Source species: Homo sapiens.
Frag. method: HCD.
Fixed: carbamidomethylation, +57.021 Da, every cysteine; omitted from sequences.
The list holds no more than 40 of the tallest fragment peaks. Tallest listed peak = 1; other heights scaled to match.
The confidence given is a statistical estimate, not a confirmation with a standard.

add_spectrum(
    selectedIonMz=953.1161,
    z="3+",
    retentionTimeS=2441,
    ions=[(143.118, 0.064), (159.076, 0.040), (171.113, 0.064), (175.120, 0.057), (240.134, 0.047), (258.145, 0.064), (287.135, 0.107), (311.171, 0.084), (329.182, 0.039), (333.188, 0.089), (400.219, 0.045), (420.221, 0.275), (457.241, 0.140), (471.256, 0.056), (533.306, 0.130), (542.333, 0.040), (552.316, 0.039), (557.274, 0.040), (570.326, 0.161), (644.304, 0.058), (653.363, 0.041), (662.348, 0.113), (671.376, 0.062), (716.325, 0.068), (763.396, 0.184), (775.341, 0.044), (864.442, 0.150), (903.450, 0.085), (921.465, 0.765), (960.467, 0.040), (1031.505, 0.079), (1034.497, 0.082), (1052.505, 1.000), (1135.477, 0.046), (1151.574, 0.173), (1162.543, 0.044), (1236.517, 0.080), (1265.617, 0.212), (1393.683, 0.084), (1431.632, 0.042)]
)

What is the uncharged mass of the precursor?
From (m/z − 1.00728) × 3 we get 2856.326 Da.

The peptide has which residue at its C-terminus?
It is arginine (R).

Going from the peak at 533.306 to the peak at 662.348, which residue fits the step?
Subtraction gives 129.042, which matches the residue mass of glutamate (E) (129.043).

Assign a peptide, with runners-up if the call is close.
{"AVSAQITSSDAMSSQQNVMGTTEISSAR": 0.99}

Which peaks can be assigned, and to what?
175.120: y(1)+; 333.188: y(3)+; 420.221: y(4)+; 533.306: y(5)+; 662.348: y(6)+; 763.396: y(7)+; 864.442: y(8)+; 921.465: y(9)+; 1052.505: y(10)+; 1151.574: y(11)+; 1265.617: y(12)+; 1393.683: y(13)+; 171.113: b(2)+; 258.145: b(3)+; 329.182: b(4)+; 457.241: b(5)+; 570.326: b(6)+; 671.376: b(7)+; 960.467: b(10)+; 1031.505: b(11)+; 1162.543: b(12)+; 903.450: y(9)-H2O+; 1034.497: y(10)-H2O+; 240.134: b(3)-H2O+; 311.171: b(4)-H2O+; 552.316: b(6)-H2O+; 653.363: b(7)-H2O+; 143.118: a(2)+; 542.333: a(6)+; 159.076: internal SA; 287.135: internal SAQ; 400.219: internal SAQI

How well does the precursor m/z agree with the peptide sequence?
Calculated m/z: 953.1149; error: +1.2 ppm.